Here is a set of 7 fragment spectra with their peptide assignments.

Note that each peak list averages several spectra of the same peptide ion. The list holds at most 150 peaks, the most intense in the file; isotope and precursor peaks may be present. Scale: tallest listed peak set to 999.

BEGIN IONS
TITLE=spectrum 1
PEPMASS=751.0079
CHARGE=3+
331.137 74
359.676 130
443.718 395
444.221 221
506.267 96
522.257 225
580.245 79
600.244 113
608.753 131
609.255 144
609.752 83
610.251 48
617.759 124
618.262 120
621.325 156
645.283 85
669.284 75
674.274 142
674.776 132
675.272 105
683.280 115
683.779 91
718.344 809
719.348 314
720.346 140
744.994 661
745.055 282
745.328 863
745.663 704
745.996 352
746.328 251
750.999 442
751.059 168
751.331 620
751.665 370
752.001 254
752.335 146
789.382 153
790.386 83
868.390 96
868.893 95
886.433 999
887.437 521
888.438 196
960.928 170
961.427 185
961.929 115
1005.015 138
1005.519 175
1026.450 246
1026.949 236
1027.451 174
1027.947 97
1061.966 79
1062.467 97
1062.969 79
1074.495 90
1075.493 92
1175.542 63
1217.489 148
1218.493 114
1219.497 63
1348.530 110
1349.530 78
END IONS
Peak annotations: [(506.267, "y4"), (718.344, "y6 +PD"), (359.676, "y6²⁺"), (789.382, "y7 +A"), (886.433, "y8 +P"), (443.718, "y8²⁺"), (1074.495, "y10 +GM"), (1175.542, "y11 +T"), (868.390, "y15²⁺"), (960.928, "y17²⁺ +GQ"), (1026.450, "y18²⁺ +M"), (1061.966, "y19²⁺ +A"), (331.137, "b3 +QAM"), (617.759, "b11²⁺"), (683.280, "b12²⁺ +M"), (645.283, "b6-H2O"), (580.245, "b10-H2O²⁺"), (1217.489, "b11-NH3"), (608.753, "b11-H2O²⁺"), (609.255, "b11-NH3²⁺"), (1348.530, "b12-NH3"), (674.274, "b12-H2O²⁺"), (744.994, "precursor-H2O³⁺"), (750.999, "precursor³⁺"), (444.221, "y8²⁺ M+1"), (609.752, "b11-NH3²⁺ M+1"), (610.251, "b11-NH3²⁺ M+2"), (618.262, "b11²⁺ M+1"), (674.776, "b12-H2O²⁺ M+1"), (675.272, "b12-H2O²⁺ M+2"), (683.779, "b12²⁺ M+1"), (719.348, "y6 M+1"), (720.346, "y6 M+2"), (745.328, "precursor-H2O³⁺ M+1"), (745.663, "precursor-H2O³⁺ M+2"), (745.996, "precursor-H2O³⁺ M+3"), (751.331, "precursor³⁺ M+1"), (751.665, "precursor³⁺ M+2"), (752.001, "precursor³⁺ M+3"), (790.386, "y7 M+1"), (868.893, "y15²⁺ M+1"), (887.437, "y8 M+1"), (888.438, "y8 M+2"), (961.427, "y17²⁺ M+1"), (961.929, "y17²⁺ M+2"), (1026.949, "y18²⁺ M+1"), (1027.451, "y18²⁺ M+2"), (1027.947, "y18²⁺ M+3"), (1062.467, "y19²⁺ M+1"), (1062.969, "y19²⁺ M+2"), (1075.493, "y10 M+1"), (1218.493, "b11-NH3 M+1"), (1219.497, "b11-NH3 M+2"), (1349.530, "b12-NH3 M+1")]
Candidate peptides: {"QAMGQFEHFTGMPAPDSLMR": "99%"}
Monoisotopic mass: 2250.0020 Da

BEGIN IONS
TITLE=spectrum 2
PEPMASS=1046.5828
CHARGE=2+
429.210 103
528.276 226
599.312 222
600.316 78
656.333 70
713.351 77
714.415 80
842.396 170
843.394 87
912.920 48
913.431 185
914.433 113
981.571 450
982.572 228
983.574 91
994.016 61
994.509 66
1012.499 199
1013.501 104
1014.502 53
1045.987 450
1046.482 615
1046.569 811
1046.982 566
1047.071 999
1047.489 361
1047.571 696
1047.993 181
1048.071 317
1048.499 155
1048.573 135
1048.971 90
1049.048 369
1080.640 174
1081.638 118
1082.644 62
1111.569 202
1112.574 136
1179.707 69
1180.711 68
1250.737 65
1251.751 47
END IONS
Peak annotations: [(714.415, "y8"), (981.571, "y11 +PAV"), (1080.640, "y12 +V"), (1179.707, "y13 +V"), (1250.737, "y14 +A"), (429.210, "b4"), (528.276, "b5 +V"), (599.312, "b6 +A"), (656.333, "b7 +G"), (713.351, "b8 +G"), (842.396, "b9 +E"), (913.431, "b10 +A"), (1012.499, "b11 +V"), (1111.569, "b12 +V"), (1046.569, "precursor²⁺"), (600.316, "b6 M+1"), (843.394, "b9 M+1"), (914.433, "b10 M+1"), (982.572, "y11 M+1"), (983.574, "y11 M+2"), (1013.501, "b11 M+1"), (1014.502, "b11 M+2"), (1047.071, "precursor²⁺ M+1"), (1047.571, "precursor²⁺ M+2"), (1048.071, "precursor²⁺ M+3"), (1081.638, "y12 M+1"), (1082.644, "y12 M+2"), (1112.574, "b12 M+1"), (1180.711, "y13 M+1"), (1251.751, "y14 M+1")]
Candidate peptides: {"SPMLVAGGEAVVPAVAGAVAVAR": "90%"}
Monoisotopic mass: 2091.1510 Da

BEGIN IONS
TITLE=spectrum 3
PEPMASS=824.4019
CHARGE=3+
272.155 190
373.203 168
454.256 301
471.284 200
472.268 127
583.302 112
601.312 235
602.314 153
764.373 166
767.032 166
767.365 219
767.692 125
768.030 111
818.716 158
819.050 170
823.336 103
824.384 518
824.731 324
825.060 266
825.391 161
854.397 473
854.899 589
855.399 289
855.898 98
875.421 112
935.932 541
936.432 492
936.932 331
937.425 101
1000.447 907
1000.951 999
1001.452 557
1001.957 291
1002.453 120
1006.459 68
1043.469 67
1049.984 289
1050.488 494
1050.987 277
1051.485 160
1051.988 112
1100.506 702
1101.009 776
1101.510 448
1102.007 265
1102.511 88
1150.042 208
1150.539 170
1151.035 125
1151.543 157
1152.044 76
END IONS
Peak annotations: [(1043.469, "y8"), (854.397, "y14²⁺"), (935.932, "y15²⁺ +Y"), (1000.447, "y16²⁺ +E"), (1049.984, "y17²⁺ +V"), (1100.506, "y18²⁺ +T"), (1150.042, "y19²⁺ +V"), (767.032, "y19³⁺"), (272.155, "b3 +TAV"), (373.203, "b4 +T"), (472.268, "b5 +V"), (601.312, "b6 +E"), (764.373, "b7 +Y"), (454.256, "b5-H2O"), (583.302, "b6-H2O"), (818.716, "precursor-NH3³⁺"), (824.384, "precursor³⁺"), (602.314, "b6 M+1"), (767.365, "y19³⁺ M+1"), (767.692, "y19³⁺ M+2"), (768.030, "y19³⁺ M+3"), (819.050, "precursor-NH3³⁺ M+1"), (824.731, "precursor³⁺ M+1"), (825.060, "precursor³⁺ M+2"), (825.391, "precursor³⁺ M+3"), (854.899, "y14²⁺ M+1"), (855.399, "y14²⁺ M+2"), (855.898, "y14²⁺ M+3"), (936.432, "y15²⁺ M+1"), (936.932, "y15²⁺ M+2"), (937.425, "y15²⁺ M+3"), (1000.951, "y16²⁺ M+1"), (1001.452, "y16²⁺ M+2"), (1001.957, "y16²⁺ M+3"), (1050.488, "y17²⁺ M+1"), (1050.987, "y17²⁺ M+2"), (1051.485, "y17²⁺ M+3"), (1101.009, "y18²⁺ M+1"), (1101.510, "y18²⁺ M+2"), (1102.007, "y18²⁺ M+3"), (1150.539, "y19²⁺ M+1"), (1151.035, "y19²⁺ M+2"), (1151.543, "y19²⁺ M+3")]
Candidate peptides: {"TAVTVEYPERPGQPLC(cam)EYYAK": "90%"}
Monoisotopic mass: 2470.1839 Da

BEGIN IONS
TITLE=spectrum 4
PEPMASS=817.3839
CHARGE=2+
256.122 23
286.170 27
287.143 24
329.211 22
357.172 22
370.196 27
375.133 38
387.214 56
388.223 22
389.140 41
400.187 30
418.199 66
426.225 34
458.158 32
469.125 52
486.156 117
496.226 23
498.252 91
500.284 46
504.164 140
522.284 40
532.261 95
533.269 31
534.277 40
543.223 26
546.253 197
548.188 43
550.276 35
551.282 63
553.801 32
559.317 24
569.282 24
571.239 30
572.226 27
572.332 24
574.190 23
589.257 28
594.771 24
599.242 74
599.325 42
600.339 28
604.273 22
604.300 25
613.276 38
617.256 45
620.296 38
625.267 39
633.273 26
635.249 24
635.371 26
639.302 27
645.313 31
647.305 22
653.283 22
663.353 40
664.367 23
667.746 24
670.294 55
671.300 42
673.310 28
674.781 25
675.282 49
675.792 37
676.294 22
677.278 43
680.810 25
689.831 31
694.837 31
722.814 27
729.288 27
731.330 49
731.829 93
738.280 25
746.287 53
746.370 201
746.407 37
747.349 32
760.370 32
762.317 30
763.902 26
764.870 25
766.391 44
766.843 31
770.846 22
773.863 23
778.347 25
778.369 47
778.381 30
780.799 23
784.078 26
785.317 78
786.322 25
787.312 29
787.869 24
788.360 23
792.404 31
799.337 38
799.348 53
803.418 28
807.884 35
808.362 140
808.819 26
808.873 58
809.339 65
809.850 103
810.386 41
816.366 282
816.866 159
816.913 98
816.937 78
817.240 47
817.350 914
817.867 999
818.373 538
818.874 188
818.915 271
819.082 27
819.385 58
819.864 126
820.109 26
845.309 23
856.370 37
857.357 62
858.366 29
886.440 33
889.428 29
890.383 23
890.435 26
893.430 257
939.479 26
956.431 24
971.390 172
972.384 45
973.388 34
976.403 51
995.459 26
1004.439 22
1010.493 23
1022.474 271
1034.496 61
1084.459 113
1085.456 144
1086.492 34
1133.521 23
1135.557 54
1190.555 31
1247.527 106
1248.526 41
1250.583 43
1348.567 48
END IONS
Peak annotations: [(498.252, "y3 +WHR"), (613.276, "y4 +N(deam)"), (670.294, "y5 +G"), (785.317, "y6 +D"), (856.370, "y7 +A"), (971.390, "y8 +D"), (1084.459, "y9 +I"), (1247.527, "y10 +Y"), (1348.567, "y11 +T"), (674.781, "y11²⁺"), (731.330, "y12²⁺ +L"), (766.843, "y13²⁺ +A"), (286.170, "b3 +TAL"), (387.214, "b4 +T"), (550.276, "b5 +Y"), (663.353, "b6 +I"), (778.381, "b7 +D"), (722.814, "y12-NH3²⁺"), (532.261, "b5-H2O"), (760.370, "b7-H2O"), (522.284, "a5"), (635.371, "a6"), (808.362, "precursor-H2O²⁺"), (388.223, "b4 M+1"), (533.269, "b5-H2O M+1"), (664.367, "b6 M+1"), (671.300, "y5 M+1"), (786.322, "y6 M+1"), (808.873, "precursor-H2O²⁺ M+1"), (972.384, "y8 M+1"), (973.388, "y8 M+2"), (1085.456, "y9 M+1"), (1248.526, "y10 M+1")]
Candidate peptides: {"TALTYIDADGN(deam)WHR": "99%"}
Monoisotopic mass: 1632.7532 Da

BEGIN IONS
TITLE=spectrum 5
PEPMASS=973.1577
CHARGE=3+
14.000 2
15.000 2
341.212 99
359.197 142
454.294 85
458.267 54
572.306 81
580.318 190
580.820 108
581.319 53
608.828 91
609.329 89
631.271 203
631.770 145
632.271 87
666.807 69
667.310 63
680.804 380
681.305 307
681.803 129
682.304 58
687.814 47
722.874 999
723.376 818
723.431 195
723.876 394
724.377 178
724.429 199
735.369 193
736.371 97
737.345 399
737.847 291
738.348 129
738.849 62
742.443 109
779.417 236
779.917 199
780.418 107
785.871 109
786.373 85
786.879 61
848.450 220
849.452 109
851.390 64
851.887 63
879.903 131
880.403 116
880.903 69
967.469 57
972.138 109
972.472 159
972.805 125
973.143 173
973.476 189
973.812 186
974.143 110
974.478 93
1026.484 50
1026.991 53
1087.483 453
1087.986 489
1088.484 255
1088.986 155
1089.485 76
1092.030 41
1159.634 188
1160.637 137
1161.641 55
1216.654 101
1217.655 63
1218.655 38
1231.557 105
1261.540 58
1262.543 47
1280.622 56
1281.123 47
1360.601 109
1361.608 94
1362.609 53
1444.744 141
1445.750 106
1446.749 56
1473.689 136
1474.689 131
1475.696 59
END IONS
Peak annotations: [(359.197, "y3 +PSR"), (458.267, "y4 +V"), (572.306, "y5 +N"), (735.369, "y6 +Y"), (848.450, "y7 +I"), (1159.634, "y10 +PTI"), (580.318, "y10²⁺"), (1216.654, "y11 +G"), (608.828, "y11²⁺"), (1444.744, "y13 +PM"), (722.874, "y13²⁺"), (779.417, "y14²⁺ +L"), (1261.540, "b12"), (631.271, "b12²⁺"), (1360.601, "b13 +V"), (680.804, "b13²⁺"), (1473.689, "b14 +L"), (737.345, "b14²⁺"), (785.871, "b15²⁺ +P"), (851.390, "b16²⁺ +M"), (879.903, "b17²⁺ +G"), (1092.030, "b21²⁺"), (1026.484, "b20-H2O²⁺"), (967.469, "precursor-NH3³⁺"), (973.143, "precursor³⁺"), (580.820, "y10²⁺ M+1"), (581.319, "y10²⁺ M+2"), (609.329, "y11²⁺ M+1"), (631.770, "b12²⁺ M+1"), (632.271, "b12²⁺ M+2"), (681.305, "b13²⁺ M+1"), (681.803, "b13²⁺ M+2"), (682.304, "b13²⁺ M+3"), (723.376, "y13²⁺ M+1"), (723.876, "y13²⁺ M+2"), (724.377, "y13²⁺ M+3"), (736.371, "y6 M+1"), (737.847, "b14²⁺ M+1"), (738.348, "b14²⁺ M+2"), (738.849, "b14²⁺ M+3"), (779.917, "y14²⁺ M+1"), (780.418, "y14²⁺ M+2"), (786.373, "b15²⁺ M+1"), (786.879, "b15²⁺ M+2"), (849.452, "y7 M+1"), (851.887, "b16²⁺ M+1"), (880.403, "b17²⁺ M+1"), (880.903, "b17²⁺ M+2"), (973.476, "precursor³⁺ M+1"), (973.812, "precursor³⁺ M+2"), (974.143, "precursor³⁺ M+3"), (1026.991, "b20-H2O²⁺ M+1"), (1160.637, "y10 M+1"), (1161.641, "y10 M+2"), (1217.655, "y11 M+1"), (1218.655, "y11 M+2"), (1262.543, "b12 M+1"), (1361.608, "b13 M+1"), (1362.609, "b13 M+2"), (1445.750, "y13 M+1"), (1446.749, "y13 M+2"), (1474.689, "b14 M+1"), (1475.696, "b14 M+2")]
Candidate peptides: {"TSAEGMISHFEAVLPMGPTIIYNVPSR": "90%"}
Monoisotopic mass: 2916.4514 Da
Source protein: 4-hydroxy-tetrahydrodipicolinate synthase, chloroplastic (P26259)
Organism: Zea mays

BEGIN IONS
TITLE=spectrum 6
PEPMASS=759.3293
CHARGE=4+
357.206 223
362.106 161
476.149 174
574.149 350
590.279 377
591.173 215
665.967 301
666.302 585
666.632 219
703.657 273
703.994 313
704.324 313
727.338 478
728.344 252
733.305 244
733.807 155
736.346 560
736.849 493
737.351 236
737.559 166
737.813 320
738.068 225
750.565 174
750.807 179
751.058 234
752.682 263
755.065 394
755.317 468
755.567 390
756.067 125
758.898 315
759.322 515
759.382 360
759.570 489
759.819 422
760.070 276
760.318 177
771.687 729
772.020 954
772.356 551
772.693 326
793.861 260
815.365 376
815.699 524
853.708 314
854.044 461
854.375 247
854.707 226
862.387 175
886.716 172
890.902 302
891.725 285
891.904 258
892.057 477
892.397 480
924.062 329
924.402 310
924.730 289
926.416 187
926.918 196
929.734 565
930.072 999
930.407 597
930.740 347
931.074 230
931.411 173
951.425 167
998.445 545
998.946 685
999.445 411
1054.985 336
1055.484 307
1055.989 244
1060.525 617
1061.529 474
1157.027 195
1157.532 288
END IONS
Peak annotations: [(590.279, "y5"), (727.338, "y6 +H"), (951.425, "y8 +SH"), (736.346, "y12²⁺"), (793.861, "y13²⁺ +D"), (862.387, "y14²⁺ +H"), (890.902, "y15²⁺ +G"), (926.416, "y16²⁺ +A"), (998.445, "y18²⁺ +GS"), (665.967, "y18³⁺"), (1054.985, "y19²⁺ +L"), (703.657, "y19³⁺"), (752.682, "y20³⁺ +F"), (1157.027, "y21²⁺ +G"), (771.687, "y21³⁺"), (815.365, "y22³⁺ +M"), (853.708, "y23³⁺ +D"), (891.725, "y24³⁺ +N"), (929.734, "y25³⁺ +N"), (737.559, "y26⁴⁺ +C(cam)"), (362.106, "b3 +SC(cam)N"), (476.149, "b4 +N"), (591.173, "b5 +D"), (574.149, "b5-NH3"), (755.065, "precursor-NH3⁴⁺"), (759.322, "precursor⁴⁺"), (666.302, "y18³⁺ M+1"), (666.632, "y18³⁺ M+2"), (703.994, "y19³⁺ M+1"), (704.324, "y19³⁺ M+2"), (728.344, "y6 M+1"), (736.849, "y12²⁺ M+1"), (737.351, "y12²⁺ M+2"), (737.813, "y26⁴⁺ M+1"), (738.068, "y26⁴⁺ M+2"), (755.317, "precursor-NH3⁴⁺ M+1"), (755.567, "precursor-NH3⁴⁺ M+2"), (759.570, "precursor⁴⁺ M+1"), (759.819, "precursor⁴⁺ M+2"), (760.070, "precursor⁴⁺ M+3"), (772.020, "y21³⁺ M+1"), (772.356, "y21³⁺ M+2"), (772.693, "y21³⁺ M+3"), (815.699, "y22³⁺ M+1"), (854.044, "y23³⁺ M+1"), (854.375, "y23³⁺ M+2"), (854.707, "y23³⁺ M+3"), (892.057, "y24³⁺ M+1"), (892.397, "y24³⁺ M+2"), (926.918, "y16²⁺ M+1"), (930.072, "y25³⁺ M+1"), (930.407, "y25³⁺ M+2"), (930.740, "y25³⁺ M+3"), (998.946, "y18²⁺ M+1"), (999.445, "y18²⁺ M+2"), (1055.484, "y19²⁺ M+1"), (1055.989, "y19²⁺ M+2"), (1157.532, "y21²⁺ M+1")]
Candidate peptides: {"SC(cam)NNDMGFLGSAGHDPLFYSHHSNVDR": "99%"}
Monoisotopic mass: 3033.2882 Da

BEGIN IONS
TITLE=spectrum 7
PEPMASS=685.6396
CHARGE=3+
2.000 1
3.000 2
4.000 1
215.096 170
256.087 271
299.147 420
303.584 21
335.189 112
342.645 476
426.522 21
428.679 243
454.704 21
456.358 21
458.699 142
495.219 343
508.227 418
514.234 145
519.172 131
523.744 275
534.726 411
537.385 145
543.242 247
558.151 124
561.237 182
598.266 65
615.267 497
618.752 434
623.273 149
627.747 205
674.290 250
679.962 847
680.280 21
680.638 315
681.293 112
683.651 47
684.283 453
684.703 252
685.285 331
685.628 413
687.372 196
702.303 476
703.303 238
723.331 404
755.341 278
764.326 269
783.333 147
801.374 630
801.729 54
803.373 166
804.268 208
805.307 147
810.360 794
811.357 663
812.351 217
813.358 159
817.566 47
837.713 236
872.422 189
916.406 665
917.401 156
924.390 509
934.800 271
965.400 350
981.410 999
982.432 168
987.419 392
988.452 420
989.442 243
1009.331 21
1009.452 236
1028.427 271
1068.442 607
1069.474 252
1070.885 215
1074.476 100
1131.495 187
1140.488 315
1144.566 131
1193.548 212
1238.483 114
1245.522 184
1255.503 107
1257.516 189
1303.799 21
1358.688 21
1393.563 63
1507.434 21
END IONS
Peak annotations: [(335.189, "y3 +STK"), (723.331, "y6 +C(cam)DL"), (810.360, "y7 +S"), (924.390, "y8 +N"), (981.410, "y9 +G"), (1068.442, "y10 +S"), (534.726, "y10²⁺"), (627.747, "y12²⁺ +DA"), (514.234, "b5"), (615.267, "b6 +T"), (702.303, "b7 +S"), (801.374, "b8 +V"), (916.406, "b9 +D"), (458.699, "b9²⁺"), (987.419, "b10 +A"), (1074.476, "b11 +S"), (1131.495, "b12 +G"), (1245.522, "b13 +N"), (623.273, "b13²⁺"), (561.237, "y11-H2O²⁺"), (618.752, "y12-H2O²⁺"), (598.266, "b6-NH3"), (299.147, "b6-H2O²⁺"), (342.645, "b7-H2O²⁺"), (783.333, "b8-H2O"), (679.962, "precursor-NH3³⁺"), (685.628, "precursor³⁺"), (215.096, "int. VD"), (703.303, "b7 M+1"), (811.357, "y7 M+1"), (812.351, "y7 M+2"), (813.358, "y7 M+3"), (917.401, "b9 M+1")]
Candidate peptides: {"RGGENTSVDASGNSC(cam)DLSTK": "99%"}
Monoisotopic mass: 2053.8971 Da

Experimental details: Sampled organism(s): Zea mays. The experiment used CID for fragmentation.